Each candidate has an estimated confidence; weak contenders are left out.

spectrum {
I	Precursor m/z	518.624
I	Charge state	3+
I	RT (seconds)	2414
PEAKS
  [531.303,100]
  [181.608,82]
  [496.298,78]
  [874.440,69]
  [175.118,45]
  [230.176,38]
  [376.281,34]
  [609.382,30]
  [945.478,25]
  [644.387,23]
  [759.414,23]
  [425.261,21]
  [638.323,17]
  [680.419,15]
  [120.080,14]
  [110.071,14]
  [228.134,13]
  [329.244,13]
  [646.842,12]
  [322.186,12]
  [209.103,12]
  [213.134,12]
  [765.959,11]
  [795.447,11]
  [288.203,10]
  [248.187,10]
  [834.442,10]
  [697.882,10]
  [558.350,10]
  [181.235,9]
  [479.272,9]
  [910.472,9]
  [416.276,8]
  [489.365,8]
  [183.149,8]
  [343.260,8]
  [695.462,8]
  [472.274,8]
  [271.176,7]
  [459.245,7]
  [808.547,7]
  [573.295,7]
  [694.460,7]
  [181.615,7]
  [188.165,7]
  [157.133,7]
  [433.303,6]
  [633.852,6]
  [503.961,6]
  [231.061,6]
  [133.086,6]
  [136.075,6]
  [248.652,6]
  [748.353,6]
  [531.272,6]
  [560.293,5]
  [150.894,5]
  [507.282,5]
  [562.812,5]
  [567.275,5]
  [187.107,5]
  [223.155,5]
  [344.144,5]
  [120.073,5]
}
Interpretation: [TMT6plex]-VSDLDDAIAHIR - confident
Mods: a TMT 6/10/11-plex tag on the N-terminus; Calculated monoisotopic mass: 1552.8412 Da; Intensity explained: 55%; Bond coverage: 10 of 11; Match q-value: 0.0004; Taxon: Escherichia coli; Measured neutral mass: 1552.850 Da; Termini: one end was not made by the enzyme
Annotated peaks: imm(H) (110.071) | y1 (175.118) | AH internal (209.103) | y3^2 (213.134) | DD internal (231.061) | y4^2 (248.652) | y2-17 (271.176) | y2 (288.203) | IAH internal (322.186) | DLD internal (344.144) | b2 (416.276) | y3 (425.261) | y4-17 (479.272) | y4 (496.298) | b3 (531.303) | y5 (609.382) | b4 (644.387) | y6 (680.419) | b5 (759.414) | y7 (795.447) | b6 (874.440) | y8 (910.472) | b7 (945.478)

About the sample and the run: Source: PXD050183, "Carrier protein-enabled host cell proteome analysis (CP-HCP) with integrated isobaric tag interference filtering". Species sampled: Escherichia coli. Recorded for this sample: strain: DH5-alpha; material: cell lysate digest; medium: LB broth. The peptides result from digestion with trypsin. These are HCD spectra acquired on Orbitrap Fusion.